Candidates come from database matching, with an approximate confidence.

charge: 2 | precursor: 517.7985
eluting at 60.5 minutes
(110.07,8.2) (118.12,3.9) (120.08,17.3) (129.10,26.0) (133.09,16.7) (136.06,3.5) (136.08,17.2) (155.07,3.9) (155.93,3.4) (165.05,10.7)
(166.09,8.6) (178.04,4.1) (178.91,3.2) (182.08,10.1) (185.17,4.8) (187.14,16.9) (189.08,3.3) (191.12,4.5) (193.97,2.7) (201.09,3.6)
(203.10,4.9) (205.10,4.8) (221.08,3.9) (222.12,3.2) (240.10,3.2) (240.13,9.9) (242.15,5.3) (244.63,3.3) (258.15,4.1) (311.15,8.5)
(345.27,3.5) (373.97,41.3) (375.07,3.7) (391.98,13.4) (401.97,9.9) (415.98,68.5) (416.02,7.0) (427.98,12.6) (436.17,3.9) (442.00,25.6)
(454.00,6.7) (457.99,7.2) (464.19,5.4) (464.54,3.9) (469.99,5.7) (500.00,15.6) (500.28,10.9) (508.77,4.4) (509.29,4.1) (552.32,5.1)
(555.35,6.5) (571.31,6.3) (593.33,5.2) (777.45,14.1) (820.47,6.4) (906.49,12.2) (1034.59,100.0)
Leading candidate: KEIAEKLGF - strong
Chemical formula: C48H79N11O14 | Monoisotopic mass: 1033.5808 Da | Mass error: +1.6 ppm | Matched intensity: 29% | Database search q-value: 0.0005 | Measured neutral mass: 1033.582 Da | Order taken from the database: I3-A4, K6-G8
Fragment ions:
(110.07,8.2) [?] (118.12,3.9) [?] (120.08,17.3) [Imm-F] (129.10,26.0) [?] (133.09,16.7) [?] (136.06,3.5) [?] (136.08,17.2) [?] (155.07,3.9) [?] (155.93,3.4) [?] (165.05,10.7) [?]
(166.09,8.6) [y1] (178.04,4.1) [?] (178.91,3.2) [?] (182.08,10.1) [?] (185.17,4.8) [?] (187.14,16.9) [?] (189.08,3.3) [?] (191.12,4.5) [?] (193.97,2.7) [?] (201.09,3.6) [?]
(203.10,4.9) [?] (205.10,4.8) [y2-18] (221.08,3.9) [?] (222.12,3.2) [?] (240.10,3.2) [?] (240.13,9.9) [b2-18] (242.15,5.3) [?] (244.63,3.3) [?] (258.15,4.1) [b2] (311.15,8.5) [?]
(345.27,3.5) [?] (373.97,41.3) [?] (375.07,3.7) [?] (391.98,13.4) [?] (401.97,9.9) [?] (415.98,68.5) [?] (416.02,7.0) [?] (427.98,12.6) [?] (436.17,3.9) [?] (442.00,25.6) [?]
(454.00,6.7) [?] (457.99,7.2) [?] (464.19,5.4) [?] (464.54,3.9) [?] (469.99,5.7) [?] (500.00,15.6) [?] (500.28,10.9) [?] (508.77,4.4) [?] (509.29,4.1) [parent-17(2+)] (552.32,5.1) [?]
(555.35,6.5) [?] (571.31,6.3) [b5] (593.33,5.2) [y5] (777.45,14.1) [y7] (820.47,6.4) [?] (906.49,12.2) [y8] (1034.59,100.0) [parent]

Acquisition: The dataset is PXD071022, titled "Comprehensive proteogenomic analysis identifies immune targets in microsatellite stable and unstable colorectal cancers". The analysed material came from Homo sapiens. Sample conditions: material: primary tumor tissue (sigmoid colon); clinical group: colon adenocarcinoma; extract: HLA class I peptides (W6/32 immunoprecipitation). These peptides were analyzed without prior protease digestion. Instrument of acquisition: Orbitrap Ascend.